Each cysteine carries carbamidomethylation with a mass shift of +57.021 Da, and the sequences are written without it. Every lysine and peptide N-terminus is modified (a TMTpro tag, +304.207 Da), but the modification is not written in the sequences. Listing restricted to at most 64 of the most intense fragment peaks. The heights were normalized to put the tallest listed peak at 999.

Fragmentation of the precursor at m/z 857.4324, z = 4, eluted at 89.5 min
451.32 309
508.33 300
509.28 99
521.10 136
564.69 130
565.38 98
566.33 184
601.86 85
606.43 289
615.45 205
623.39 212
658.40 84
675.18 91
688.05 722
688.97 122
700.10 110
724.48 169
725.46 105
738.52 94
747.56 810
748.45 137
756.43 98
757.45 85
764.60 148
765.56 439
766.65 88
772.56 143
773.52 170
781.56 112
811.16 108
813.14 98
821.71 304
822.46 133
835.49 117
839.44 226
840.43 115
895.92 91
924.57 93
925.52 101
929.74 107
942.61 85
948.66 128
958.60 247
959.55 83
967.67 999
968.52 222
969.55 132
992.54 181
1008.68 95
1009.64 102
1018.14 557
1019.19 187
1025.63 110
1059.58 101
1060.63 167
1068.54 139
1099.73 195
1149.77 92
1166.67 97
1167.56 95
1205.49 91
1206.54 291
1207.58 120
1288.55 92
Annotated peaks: y1 +K (451.32), y2 +D (566.33), y3 +G (623.39), y4 +T (724.48), y16^2+ (1018.14), y17^2+ +Y (1099.73), y19^2+ +LT (1206.54), b6^2+ (508.33), b16^2+ (1060.63), y11^2+ or b10^2+ (747.56), y5-H2O or b5-NH3 (835.49), b14-H2O^2+ or y15-H2O^2+ (958.60), y15^2+ or b14^2+ (967.67)
Best candidate: N[Deamidated]GEVFYLTYTPEDVEGNVQLETGDK
How sure: good
Mods: deamidation on N1
Formula: C140[13C]14H234N30[15N]4O53
Precursor error: -0.2 ppm
Explained intensity: 38%
Bond coverage: 8 of 24
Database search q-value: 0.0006
Source protein: Cold shock domain-containing protein E1 (CSDE1, O75534)

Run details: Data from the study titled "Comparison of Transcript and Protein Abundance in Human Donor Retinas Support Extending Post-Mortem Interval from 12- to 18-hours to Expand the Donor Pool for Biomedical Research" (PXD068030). The sample originates from Homo sapiens. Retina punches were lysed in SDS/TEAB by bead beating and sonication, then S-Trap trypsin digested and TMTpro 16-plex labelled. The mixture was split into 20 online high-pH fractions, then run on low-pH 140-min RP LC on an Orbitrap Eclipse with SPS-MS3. Recorded for this sample: material: retina (macular punch inferior to fovea); mixed in multiplex: post-mortem interval 12 h and 18 h, 7 donors; fraction: high pH fraction 21% acetonitrile. Digested with trypsin. How were the spectra acquired? On Orbitrap Eclipse, using CID. Expect fragment mass errors of up to 0.5 m/z.